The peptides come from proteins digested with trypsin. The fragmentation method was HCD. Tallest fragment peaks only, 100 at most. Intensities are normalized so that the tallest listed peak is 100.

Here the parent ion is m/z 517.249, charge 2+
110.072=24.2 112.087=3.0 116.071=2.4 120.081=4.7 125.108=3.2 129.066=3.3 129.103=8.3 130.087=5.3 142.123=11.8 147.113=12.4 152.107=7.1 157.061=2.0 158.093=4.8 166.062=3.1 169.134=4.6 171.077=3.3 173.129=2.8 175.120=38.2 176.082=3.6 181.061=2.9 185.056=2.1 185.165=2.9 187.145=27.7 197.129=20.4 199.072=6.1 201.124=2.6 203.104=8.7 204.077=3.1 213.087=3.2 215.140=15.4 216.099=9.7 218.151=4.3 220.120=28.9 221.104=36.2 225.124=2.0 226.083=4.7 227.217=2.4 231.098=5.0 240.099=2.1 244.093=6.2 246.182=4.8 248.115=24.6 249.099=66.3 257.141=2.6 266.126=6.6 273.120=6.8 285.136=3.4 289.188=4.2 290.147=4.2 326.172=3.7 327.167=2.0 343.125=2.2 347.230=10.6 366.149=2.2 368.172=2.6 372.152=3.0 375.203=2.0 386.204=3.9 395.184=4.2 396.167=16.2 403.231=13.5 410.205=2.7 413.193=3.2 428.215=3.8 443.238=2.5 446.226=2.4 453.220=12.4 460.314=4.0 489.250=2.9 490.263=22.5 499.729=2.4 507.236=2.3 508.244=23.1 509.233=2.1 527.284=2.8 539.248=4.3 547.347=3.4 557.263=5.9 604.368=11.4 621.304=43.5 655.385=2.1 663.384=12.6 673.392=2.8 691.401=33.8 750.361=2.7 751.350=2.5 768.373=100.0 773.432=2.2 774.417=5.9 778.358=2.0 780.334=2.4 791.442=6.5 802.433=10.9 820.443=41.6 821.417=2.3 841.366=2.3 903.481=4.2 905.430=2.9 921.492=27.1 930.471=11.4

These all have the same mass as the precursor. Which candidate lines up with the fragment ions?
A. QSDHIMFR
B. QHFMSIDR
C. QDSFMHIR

QHFMSIDR, choice B.

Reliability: 99%
Assigned peaks:
- y_1, 175.12
- y_2, 290.15
- y_3, 403.23
- y_4, 490.26
- y_5, 621.30
- y_6, 768.37
- y_7, 905.43
- y_7++, 453.22
- b_2, 266.13
- b_3, 413.19
- y_1-NH3, 158.09
- y_2-NH3, 273.12
- y_3-NH3, 386.20
- y_6-H2O, 750.36
- y_6-NH3, 751.35
- b_2-H2O, 248.12
- b_2-NH3, 249.10
- b_3-H2O, 395.18
- b_3-NH3, 396.17
- b_7-H2O, 841.37
- prec-H2O++, 508.24
- int(SI-CO), 173.13
- int(SI), 201.12
- int(HF-CO), 257.14
- int(HF), 285.14
- int(FMS), 366.15
- immonium H, 110.07
- immonium R-NH3, 112.09
- immonium F, 120.08
Another precursor seems to contribute: LTESGSLTVK (2+), giving y_1 147.11, b_2 215.14, y_2 246.18, y_3 347.23, y_4 460.31, y_5 547.35, y_6 604.37, y_7 691.40, y_8 820.44, y_9 921.49